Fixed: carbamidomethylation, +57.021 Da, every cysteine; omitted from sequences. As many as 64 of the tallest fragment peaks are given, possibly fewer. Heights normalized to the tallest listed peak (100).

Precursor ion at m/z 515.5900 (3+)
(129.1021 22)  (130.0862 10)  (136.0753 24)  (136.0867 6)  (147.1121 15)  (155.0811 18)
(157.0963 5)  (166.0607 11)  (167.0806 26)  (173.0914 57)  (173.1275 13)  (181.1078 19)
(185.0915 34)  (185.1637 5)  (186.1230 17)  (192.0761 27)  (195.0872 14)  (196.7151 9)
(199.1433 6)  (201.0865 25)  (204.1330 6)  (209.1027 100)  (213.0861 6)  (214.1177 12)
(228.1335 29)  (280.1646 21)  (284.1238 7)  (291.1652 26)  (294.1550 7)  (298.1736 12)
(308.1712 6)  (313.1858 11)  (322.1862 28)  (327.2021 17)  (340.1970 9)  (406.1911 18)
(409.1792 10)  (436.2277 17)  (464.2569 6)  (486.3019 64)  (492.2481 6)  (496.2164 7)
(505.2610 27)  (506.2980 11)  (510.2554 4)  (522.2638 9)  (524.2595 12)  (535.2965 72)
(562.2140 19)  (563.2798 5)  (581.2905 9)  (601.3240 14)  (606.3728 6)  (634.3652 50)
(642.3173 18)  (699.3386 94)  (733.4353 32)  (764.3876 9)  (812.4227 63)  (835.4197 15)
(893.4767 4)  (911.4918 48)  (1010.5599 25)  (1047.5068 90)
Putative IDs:
  AEPSIPDAYDPNKK 0.99
Monoisotopic mass: 1543.7518 Da; Precursor error: -2.4 ppm; Explained intensity: 31%; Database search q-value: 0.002; From protein: Catalase-peroxidase (katG, A0A8S8ZXI8); Organism: Sordaria macrospora; Order not shown by the fragments: A1-E2, P3-I5, P6-D7, P11-K13
Matched peaks:
147.1121  y1
486.3019  y4
601.3240  y5
764.3876  y6
835.4197  y7
1047.5068  y9
524.2595  y9(2+)
201.0865  b2
129.1021  y1-H2O
130.0862  y1-NH3
173.0914  a2
280.1646  int PSI-H2O
284.1238  int PDA
298.1736  int PSI
340.1970  int PNK
510.2554  int PSIPD
562.2140  int PDAYD
581.2905  int PSIPDA
136.0753  imm. Y

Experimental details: Species: Sordaria macrospora. Conditions of this sample: strain: R19027 (wild type); genotype: wild type; genome: PRJNA391581; material: mycelium; time: 7 days; medium: BMM liquid medium; method: trypsin digestion, pH 8. The digesting enzyme was trypsin.